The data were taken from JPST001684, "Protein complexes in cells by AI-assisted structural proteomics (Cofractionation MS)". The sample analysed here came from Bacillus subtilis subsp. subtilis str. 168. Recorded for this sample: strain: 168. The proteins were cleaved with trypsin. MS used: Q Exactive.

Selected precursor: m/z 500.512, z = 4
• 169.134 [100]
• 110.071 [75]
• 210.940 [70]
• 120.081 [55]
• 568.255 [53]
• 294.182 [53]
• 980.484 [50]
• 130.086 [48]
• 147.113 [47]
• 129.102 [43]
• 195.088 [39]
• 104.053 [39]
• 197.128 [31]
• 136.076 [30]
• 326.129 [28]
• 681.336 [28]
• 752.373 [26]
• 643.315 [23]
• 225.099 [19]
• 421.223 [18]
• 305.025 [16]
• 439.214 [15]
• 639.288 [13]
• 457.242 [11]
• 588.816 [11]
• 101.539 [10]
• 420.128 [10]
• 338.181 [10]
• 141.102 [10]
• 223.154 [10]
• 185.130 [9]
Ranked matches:
  MGHIELAAPVSHIWYFK (near certain)
PTMs: none | Molecular formula: C96H139N23O22S | Calculated mass: 1998.0186 Da | Explained intensity: 86% | Bond coverage: 11 of 16 | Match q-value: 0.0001 | Protein match: DNA-directed RNA polymerase subunit beta' (rpoC, P37871) | Position in protein: 92-108 | Protein's organism: Bacillus subtilis | Order not fixed by the main ion series: M1-H3, P9-V10, S11-I13
Ions assigned:
• 169.134 [100] internal PV-CO
• 110.071 [75] Imm-H
• 210.940 [70] ?
• 120.081 [55] Imm-F
• 568.255 [53] b5
• 294.182 [53] y2
• 980.484 [50] y7
• 130.086 [48] y1-NH3
• 147.113 [47] y1
• 129.102 [43] y1-H2O
• 195.088 [39] internal GH
• 104.053 [39] Imm-M
• 197.128 [31] internal PV
• 136.076 [30] Imm-Y
• 326.129 [28] b3
• 681.336 [28] b6
• 752.373 [26] b7
• 643.315 [23] y4
• 225.099 [19] internal SH
• 421.223 [18] internal PVSH
• 305.025 [16] ?
• 439.214 [15] b4
• 639.288 [13] ?
• 457.242 [11] y3
• 588.816 [11] y9 2+
• 101.539 [10] ?
• 420.128 [10] ?
• 338.181 [10] internal SHI
• 141.102 [10] ?
• 223.154 [10] ?
• 185.130 [9] internal LA